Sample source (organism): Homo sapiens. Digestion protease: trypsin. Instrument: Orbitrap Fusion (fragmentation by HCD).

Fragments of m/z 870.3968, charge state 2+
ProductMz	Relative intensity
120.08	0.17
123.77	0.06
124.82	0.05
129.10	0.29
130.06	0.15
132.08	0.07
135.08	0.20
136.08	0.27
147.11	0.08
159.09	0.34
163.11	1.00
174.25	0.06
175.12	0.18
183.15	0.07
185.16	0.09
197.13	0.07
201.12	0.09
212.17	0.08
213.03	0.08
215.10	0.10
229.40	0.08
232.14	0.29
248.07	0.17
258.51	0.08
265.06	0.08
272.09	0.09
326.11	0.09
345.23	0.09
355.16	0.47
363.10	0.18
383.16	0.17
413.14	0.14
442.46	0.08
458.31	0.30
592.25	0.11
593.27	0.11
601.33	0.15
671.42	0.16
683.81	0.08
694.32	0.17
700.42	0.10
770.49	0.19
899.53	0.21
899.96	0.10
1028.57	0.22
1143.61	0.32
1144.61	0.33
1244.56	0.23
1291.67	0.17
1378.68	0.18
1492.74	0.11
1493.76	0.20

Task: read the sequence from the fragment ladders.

The neutral mass is 1738.779 Da for the 2+ precursor at m/z 870.3968.

y ions, from the C-terminus, starting at water plus a proton (19.018):
y1 175.12: +156.10 = R
y2 232.14: +57.02 = G
y3 345.23: +113.09 = L/I
y4 458.31: +113.08 = L/I
y6 671.42: +213.11 = maybe G + R, or N + V; order not shown
y7 770.49: +99.07 = V
y8 899.53: +129.04 = E
y9 1028.57: +129.04 = E
y10 1143.61: +115.04 = D
Delta mass, final y ion to intact peptide (MH+): 596.18 = a stretch of undetermined residues

b ladder, read from the N-terminal end, beginning with a proton (1.007):
b2 248.07: +247.06 = maybe C(+57.02) + S; order not shown
b3 363.10: +115.03 = D

Given the precursor mass, the b ion at 363.10 and the y ion at 1143.61 break bonds that are 234.08 apart: maybe A + Y, or F + S, or M(+15.99) + S; order not shown

From these steps alone: (247.06 Da)D(234.08 Da)DEEV(213.11 Da)LLGR. Each L may be isoleucine.

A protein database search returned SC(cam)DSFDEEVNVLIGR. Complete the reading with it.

SC(cam) weighs 247.063, for the gap of 247.06.
SF weighs 234.100, for the gap of 234.08.
NV weighs 213.111, for the gap of 213.11.
Its calculated mass is 1738.783 Da, and the precursor gives 1738.779.

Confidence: 0.99
Peak identities:
120.08  immonium F
175.12  y_1
232.14  y_2
248.07  b_2
345.23  y_3
363.10  b_3
458.31  y_4
671.42  y_6
770.49  y_7
899.53  y_8
1028.57  y_9
1143.61  y_10
1144.61  y_10 M+1